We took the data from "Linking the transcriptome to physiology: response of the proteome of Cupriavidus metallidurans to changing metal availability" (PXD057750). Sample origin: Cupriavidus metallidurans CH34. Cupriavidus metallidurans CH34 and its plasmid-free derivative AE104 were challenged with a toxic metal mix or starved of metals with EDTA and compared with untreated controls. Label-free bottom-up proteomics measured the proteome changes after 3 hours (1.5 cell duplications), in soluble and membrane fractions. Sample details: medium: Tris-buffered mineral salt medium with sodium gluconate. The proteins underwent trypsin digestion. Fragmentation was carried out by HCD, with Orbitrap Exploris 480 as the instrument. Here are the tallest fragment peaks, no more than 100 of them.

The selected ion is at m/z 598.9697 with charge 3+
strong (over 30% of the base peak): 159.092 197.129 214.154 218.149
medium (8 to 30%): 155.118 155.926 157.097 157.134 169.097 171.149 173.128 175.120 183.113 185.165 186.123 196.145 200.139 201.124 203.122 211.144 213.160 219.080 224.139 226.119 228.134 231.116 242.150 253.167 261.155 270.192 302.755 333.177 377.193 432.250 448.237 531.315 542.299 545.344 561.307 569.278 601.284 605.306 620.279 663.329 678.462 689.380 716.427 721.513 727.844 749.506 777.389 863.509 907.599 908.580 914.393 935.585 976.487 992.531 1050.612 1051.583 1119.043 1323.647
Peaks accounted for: y2-H2O (200.139) | y2-NH3 (201.124) | a2 (214.154) | y2 (218.149) | b2-H2O (224.139) | b2 (242.150) | y3 (333.177) | y4 (432.250) | y5 (531.315) | internal-EFK[+57.0215]V (561.307) | b5-H2O (569.278) | y6 (716.427) | y12++ (727.844) | y13++ (777.389) | y7 (863.509) | b8-H2O (914.393) | y8 (992.531) | y11 (1323.647)
Matches:
1. QLVMDSEEFK[+57.0215]VVDAK	90%
PTMs: carbamidomethylation on K10
Elemental formula: C78H127N19O27S
Precursor mass error: +0.2 ppm
Intensity explained: 36%
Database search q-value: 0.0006
Protein: Transcriptional regulator of Polyhydroxyalkanoate synthesis (Repressor) (phaR, Q1LNN4)
Location: 36-50
Observed mass: 1793.887 Da
Residues whose order the peaks leave open: Q1-L2, D5-E7, A14-K15